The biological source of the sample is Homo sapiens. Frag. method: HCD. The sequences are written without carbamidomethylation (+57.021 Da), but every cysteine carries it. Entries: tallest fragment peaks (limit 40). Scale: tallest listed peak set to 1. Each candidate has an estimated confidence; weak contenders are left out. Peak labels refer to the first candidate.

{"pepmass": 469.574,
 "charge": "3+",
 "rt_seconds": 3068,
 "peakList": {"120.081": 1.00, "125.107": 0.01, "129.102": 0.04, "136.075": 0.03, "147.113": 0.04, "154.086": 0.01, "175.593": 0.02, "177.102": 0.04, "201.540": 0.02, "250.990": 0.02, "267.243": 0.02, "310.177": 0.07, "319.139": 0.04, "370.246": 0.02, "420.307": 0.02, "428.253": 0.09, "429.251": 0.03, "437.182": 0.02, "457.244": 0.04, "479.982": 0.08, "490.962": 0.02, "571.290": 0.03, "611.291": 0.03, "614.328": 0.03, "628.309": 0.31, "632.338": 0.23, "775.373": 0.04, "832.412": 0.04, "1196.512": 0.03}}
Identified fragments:
mz,ion
147.11,y1 +K
310.18,y2 +Y
457.24,y3 +F
571.29,y4 +N
628.31,y5 +G
775.37,y6 +F
832.41,y7 +G
428.25,b4
632.34,b6 +FG
129.10,y1-18
611.29,y5-17
614.33,b6-18
319.14,internal-FGN
120.08,immonium F
136.08,immonium Y
Top candidate: KLADFGFGNFYK (confidence 99%)
PTMs: none; Formula: C69H95N15O17; Calculated monoisotopic mass: 1405.7030 Da; From protein: Serine/threonine-protein kinase SIK1 (SIK1, P57059); Residues the ladder does not order: K1-D4